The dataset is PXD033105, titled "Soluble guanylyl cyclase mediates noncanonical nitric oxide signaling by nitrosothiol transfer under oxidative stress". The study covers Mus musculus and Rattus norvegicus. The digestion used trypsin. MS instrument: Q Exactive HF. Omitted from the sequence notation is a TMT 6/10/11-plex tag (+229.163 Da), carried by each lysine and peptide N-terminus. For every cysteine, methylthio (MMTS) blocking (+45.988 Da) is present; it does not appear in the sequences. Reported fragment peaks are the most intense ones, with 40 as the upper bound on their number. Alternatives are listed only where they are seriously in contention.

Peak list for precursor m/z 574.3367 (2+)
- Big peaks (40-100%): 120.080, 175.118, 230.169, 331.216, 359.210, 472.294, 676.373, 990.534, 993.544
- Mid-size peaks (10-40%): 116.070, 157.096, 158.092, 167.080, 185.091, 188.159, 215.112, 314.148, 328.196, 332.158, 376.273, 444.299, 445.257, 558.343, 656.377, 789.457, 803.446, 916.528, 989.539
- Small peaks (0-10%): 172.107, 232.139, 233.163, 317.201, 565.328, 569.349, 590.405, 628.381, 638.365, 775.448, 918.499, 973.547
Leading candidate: ELPSFLGR, 99%
PTMs: only the fixed ones | Calculated monoisotopic mass: 1146.6600 Da | Precursor error: -1.0 ppm | Matched intensity: 77% | Protein match: Protein S100-A4 (S100a4, P05942) | Location: 41-48 | Taxon: Rattus norvegicus | Neutral mass: 1146.659 Da | Order taken from the database: none
Explained peaks:
| m/z | ion |
|---|---|
| 359.210 | b1 |
| 120.080 | immonium F |
| 230.169 | tag ion |
| 472.294 | b2 |
| 331.216 | a1 |
| 676.373 | y6 |
| 175.118 | y1 |
| 314.148 | int. PSF-H2O |
| 167.080 | int. PS-H2O |
| 803.446 | b5 |
| 444.299 | a2 |
| 656.377 | b4 |
| 158.092 | y1-NH3 |
| 789.457 | y7 |
| 215.112 | y2-NH3 |
| 332.158 | int. PSF |
| 185.091 | int. PS |
| 916.528 | b6 |
| 157.096 | int. PS-CO |
| 328.196 | y3-NH3 |
| 775.448 | a5 |
| 973.547 | b7 |
| 565.328 | parent-H2O^2 |
| 628.381 | a4 |
| 638.365 | b4-H2O |
| 232.139 | y2 |
| 569.349 | b3 |